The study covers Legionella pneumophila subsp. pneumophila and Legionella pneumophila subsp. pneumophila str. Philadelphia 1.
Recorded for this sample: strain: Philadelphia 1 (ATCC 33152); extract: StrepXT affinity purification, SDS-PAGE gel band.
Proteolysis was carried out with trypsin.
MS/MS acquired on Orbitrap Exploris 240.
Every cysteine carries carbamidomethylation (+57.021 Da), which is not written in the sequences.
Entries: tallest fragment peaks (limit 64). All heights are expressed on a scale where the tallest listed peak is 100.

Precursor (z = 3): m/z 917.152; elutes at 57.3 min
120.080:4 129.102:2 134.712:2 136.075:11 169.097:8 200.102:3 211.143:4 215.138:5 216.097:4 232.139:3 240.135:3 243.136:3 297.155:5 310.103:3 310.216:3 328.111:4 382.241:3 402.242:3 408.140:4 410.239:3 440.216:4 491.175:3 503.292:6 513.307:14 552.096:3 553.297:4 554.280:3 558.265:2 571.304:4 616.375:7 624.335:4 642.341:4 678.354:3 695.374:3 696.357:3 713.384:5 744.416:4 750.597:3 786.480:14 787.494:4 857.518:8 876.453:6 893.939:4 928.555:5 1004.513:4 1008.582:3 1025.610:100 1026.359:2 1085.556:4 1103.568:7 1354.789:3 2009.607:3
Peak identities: 136.08 = immonium Y | 169.10 = int PA | 200.10 = int AAG | 211.14 = int IP | 215.14 = a_2 | 216.10 = int SQ | 232.14 = y_2 | 240.14 = int PAA | 243.14 = b_2 | 297.16 = int PAAG | 402.24 = y_4 | 408.14 = int YED | 410.24 = int PAAGI | 440.22 = b_4-H2O | 503.29 = y_5 | 513.31 = y_11^2 | 553.30 = b_5-H2O | 554.28 = b_5-NH3 | 571.30 = b_5 | 616.38 = y_6 | 624.34 = b_6-H2O | 642.34 = b_6 | 695.37 = b_7-H2O | 696.36 = b_7-NH3 | 713.38 = b_7 | 786.48 = y_8 | 857.52 = y_9 | 876.45 = b_8 | 928.56 = y_10 | 1004.51 = b_9 | 1008.58 = y_11-NH3 | 1025.61 = y_11 | 1085.56 = b_10-H2O | 1103.57 = b_10 | 1354.79 = y_14
Interpretation: ELSQLAAYQVYEDTIPAAGIITGIGR
Confidence: 99%
Mods: none; Chemical formula: C123H197N31O40; Share of listed intensity explained: 84%; Cleavages seen: 16 of 25; Species: Legionella pneumophila; Residues the ladder does not order: E1-L2, S3-L5, Y11-E12, D13-I15, G19-I20, G23-I24, G25-R26